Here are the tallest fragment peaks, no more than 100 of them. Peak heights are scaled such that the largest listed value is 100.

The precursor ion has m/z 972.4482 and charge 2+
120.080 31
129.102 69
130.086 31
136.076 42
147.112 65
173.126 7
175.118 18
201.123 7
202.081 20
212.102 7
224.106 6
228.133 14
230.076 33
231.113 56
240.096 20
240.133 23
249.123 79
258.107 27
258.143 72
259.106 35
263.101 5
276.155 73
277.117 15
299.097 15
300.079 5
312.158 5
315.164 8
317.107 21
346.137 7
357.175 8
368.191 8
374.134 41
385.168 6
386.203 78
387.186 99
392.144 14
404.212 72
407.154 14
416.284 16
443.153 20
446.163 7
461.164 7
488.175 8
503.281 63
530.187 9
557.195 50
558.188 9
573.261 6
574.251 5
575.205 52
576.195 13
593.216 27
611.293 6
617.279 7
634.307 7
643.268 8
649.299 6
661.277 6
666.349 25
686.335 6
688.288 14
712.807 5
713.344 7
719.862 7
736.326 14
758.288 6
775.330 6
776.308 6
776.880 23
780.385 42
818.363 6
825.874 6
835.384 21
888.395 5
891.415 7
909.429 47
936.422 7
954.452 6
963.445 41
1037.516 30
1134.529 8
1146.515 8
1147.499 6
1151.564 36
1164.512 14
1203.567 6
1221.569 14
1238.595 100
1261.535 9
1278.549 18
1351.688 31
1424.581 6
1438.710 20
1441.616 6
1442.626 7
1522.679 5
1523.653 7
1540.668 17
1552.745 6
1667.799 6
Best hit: EFDNSLSNKENYVQEK 99%
Mods: none
Molecular formula: C83H126N22O32
Precursor error: -4.6 ppm
Cleavages seen: 14 of 15
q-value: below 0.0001
Source protein: Kinesin-like protein KIF23 (Kif23, E9Q5G3)
Residues: 529-544
Protein's organism: Mus musculus
Neutral mass: 1942.882 Da
Annotated peaks:
147.112,y1
276.155,y2
404.212,y3
503.281,y4
666.349,y5
780.385,y6
909.429,y7
1037.516,y8
1151.564,y9
1238.595,y10
1351.688,y11
1438.710,y12
719.862,y12²⁺
1552.745,y13
776.880,y13²⁺
277.117,b2
392.144,b3
593.216,b5
1164.512,b10
1278.549,b11
1441.616,b12
1540.668,b13
129.102,y1-H2O
130.086,y1-NH3
258.143,y2-H2O
386.203,y3-H2O
387.186,y3-NH3
891.415,y7-H2O
1134.529,y9-NH3
1221.569,y10-NH3
611.293,y10-NH3²⁺
259.106,b2-H2O
374.134,b3-H2O
488.175,b4-H2O
575.205,b5-H2O
576.195,b5-NH3
688.288,b6-H2O
775.330,b7-H2O
776.308,b7-NH3
574.251,b10-NH3²⁺
1261.535,b11-NH3
1424.581,b12-NH3
712.807,b12-NH3²⁺
1522.679,b13-H2O
1523.653,b13-NH3
825.874,b14-H2O²⁺
249.123,a2
963.445,p-H2O²⁺
173.126,int. SL-CO
201.123,int. SL
202.081,int. NS
228.133,int. VQ
230.076,int. DN
240.096,int. QE-H2O
258.107,int. QE
263.101,int. FD
299.097,int. DNS-H2O
315.164,int. NSL
317.107,int. DNS
357.175,int. VQE
407.154,int. ENY
120.080,immonium F
136.076,immonium Y
1442.626,b12 iso1

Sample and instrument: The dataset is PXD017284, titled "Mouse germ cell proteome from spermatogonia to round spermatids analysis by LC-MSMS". In terms of species, the sample is from Mus musculus. Recorded for this sample: material: male germ cells; fraction: fraction 1. The protein sample was treated with trypsin for digestion. Precursors were fragmented using HCD; instrument: Q Exactive HF.